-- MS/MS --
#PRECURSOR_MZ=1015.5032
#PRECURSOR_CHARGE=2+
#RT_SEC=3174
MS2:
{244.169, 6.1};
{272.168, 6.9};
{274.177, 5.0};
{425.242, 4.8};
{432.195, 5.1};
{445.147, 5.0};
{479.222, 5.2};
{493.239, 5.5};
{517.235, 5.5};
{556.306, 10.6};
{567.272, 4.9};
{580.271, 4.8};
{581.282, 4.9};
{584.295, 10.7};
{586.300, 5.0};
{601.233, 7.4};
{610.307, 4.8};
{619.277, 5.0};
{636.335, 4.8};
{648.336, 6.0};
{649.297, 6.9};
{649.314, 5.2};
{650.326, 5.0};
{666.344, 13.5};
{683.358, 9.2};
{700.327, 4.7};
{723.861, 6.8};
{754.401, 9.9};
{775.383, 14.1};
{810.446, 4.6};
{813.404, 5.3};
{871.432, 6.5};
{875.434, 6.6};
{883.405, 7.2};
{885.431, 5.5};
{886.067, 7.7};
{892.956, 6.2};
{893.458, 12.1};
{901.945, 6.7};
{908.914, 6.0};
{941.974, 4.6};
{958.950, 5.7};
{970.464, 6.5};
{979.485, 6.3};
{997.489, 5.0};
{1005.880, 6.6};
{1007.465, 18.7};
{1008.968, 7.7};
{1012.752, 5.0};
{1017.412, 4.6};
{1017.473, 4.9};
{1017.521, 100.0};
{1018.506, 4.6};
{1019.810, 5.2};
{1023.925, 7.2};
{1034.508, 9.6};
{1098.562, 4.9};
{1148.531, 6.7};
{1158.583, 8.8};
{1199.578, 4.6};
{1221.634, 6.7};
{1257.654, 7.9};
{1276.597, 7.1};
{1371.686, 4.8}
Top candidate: NLENLVAQNTTGPVFC[Carbamidomethyl]PR
Estimated confidence: high
PTMs: carbamidomethylation on C16
Molecular formula: C87H140N26O28S
Error: -6.5 ppm
Explained intensity: 29%
Labelled peaks:
775.383 → y(6)
666.344 → b(6)-NH3
893.458 → y(16)-H2O^2+ iso1
584.295 → b(5)
556.306 → a(5)
754.401 → b(7)
1034.508 → y(9)
683.358 → b(6)
1276.597 → y(11)
272.168 → y(2)
723.861 → y(13)^2+
1148.531 → y(10)
901.945 → y(16)^2+
979.485 → b(9)-NH3
892.956 → y(16)-H2O^2+
432.195 → y(3)
1017.473 → y(9)-NH3
567.272 → b(5)-NH3

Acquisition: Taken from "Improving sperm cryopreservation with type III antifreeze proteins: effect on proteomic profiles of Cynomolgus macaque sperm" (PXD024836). Digestion enzyme: trypsin. Measured on timsTOF Pro.